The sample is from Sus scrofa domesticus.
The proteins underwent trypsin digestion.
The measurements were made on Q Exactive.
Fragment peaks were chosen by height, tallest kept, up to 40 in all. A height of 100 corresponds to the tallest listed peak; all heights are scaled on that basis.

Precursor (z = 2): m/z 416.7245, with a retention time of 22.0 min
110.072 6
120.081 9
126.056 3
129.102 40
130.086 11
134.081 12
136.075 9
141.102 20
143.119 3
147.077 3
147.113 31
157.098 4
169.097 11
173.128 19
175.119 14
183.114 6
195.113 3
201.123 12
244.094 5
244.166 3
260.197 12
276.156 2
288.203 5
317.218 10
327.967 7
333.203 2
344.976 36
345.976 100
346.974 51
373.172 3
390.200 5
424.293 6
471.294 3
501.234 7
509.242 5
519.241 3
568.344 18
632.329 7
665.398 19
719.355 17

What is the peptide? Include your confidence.
ISIENEK - 0.99

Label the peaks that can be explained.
{"y1-H2O": 129.102, "y1-NH3": 130.086, "y1": 147.113, "a2": 173.128, "b2-H2O": 183.114, "b2": 201.123, "y2": 276.156, "y3-NH3": 373.172, "y3": 390.200, "y4-H2O": 501.234, "y4": 519.241, "y5": 632.329, "y6": 719.355}

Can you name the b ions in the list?
b2.

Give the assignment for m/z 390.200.
At m/z 390.200 the ion is y3, which denotes the last 3 residues (NEK), charge 1+.

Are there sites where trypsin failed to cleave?
No site was missed.

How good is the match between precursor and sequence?
The error is +0.8 ppm, given a calculated m/z of 416.7242.